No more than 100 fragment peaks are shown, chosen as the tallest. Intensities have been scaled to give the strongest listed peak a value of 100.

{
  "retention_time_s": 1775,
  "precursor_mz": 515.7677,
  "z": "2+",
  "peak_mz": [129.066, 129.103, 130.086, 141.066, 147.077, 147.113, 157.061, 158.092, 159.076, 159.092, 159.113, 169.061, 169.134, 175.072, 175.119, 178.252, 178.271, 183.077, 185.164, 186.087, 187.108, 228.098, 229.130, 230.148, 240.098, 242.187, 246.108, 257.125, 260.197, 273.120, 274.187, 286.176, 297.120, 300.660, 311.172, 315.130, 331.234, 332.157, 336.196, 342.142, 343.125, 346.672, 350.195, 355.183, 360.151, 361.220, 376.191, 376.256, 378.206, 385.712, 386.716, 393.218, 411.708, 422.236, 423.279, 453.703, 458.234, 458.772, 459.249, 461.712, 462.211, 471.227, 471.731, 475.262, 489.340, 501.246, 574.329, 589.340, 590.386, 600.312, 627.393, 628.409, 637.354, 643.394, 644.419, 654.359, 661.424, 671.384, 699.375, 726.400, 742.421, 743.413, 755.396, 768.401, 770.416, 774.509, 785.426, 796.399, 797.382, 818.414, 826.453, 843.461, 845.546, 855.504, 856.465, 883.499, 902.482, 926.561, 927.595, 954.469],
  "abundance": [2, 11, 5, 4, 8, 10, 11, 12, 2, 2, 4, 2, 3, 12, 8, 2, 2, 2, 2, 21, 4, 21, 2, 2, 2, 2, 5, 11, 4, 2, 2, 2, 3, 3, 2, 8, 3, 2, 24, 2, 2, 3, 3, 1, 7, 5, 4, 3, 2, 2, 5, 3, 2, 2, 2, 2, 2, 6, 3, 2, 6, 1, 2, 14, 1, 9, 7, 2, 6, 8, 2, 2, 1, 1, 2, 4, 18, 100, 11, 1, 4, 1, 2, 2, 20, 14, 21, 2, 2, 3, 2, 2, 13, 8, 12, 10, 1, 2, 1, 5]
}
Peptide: SSANPVNSVR (near certain)
Chemical formula: C41H71N15O16
Explained intensity: 52%
Backbone bonds with an ion: 8 of 9
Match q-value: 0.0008
Species: Homo sapiens
Measured neutral mass: 1029.521 Da
Order not shown by the fragments: none
Marked peaks: y6 (671.384) | y6^2 (336.196) | internal AN (186.087) | y7 (785.426) | b3-H2O (228.098) | y4 (475.262) | y8 (856.465) | b2 (175.072) | y1-NH3 (158.092) | b2-H2O (157.061) | y1 (175.119) | a2 (147.077) | y5 (574.329) | b4 (360.151) | b3 (246.108) | y3 (361.220) | internal SV (187.108) | internal SV-CO (159.113) | y6-NH3 (654.359) | internal SA-H2O (141.066) | y7^2 (393.218) | y4-NH3 (458.234) | internal SAN (273.120) | internal SA (159.076) | b4-NH3 (343.125) | y7-NH3 (768.401) | b4-H2O (342.142) | internal NPV (311.172) | a4 (332.157) | y2 (274.187)

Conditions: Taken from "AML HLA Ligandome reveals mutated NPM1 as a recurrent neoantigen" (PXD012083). Source organism: Homo sapiens. Experimental condition: clinical group: acute myeloid leukemia; extract: HLA-bound peptides (immunoprecipitation). Enzyme field: none; sample not digested. For these spectra the fragmentation method was HCD.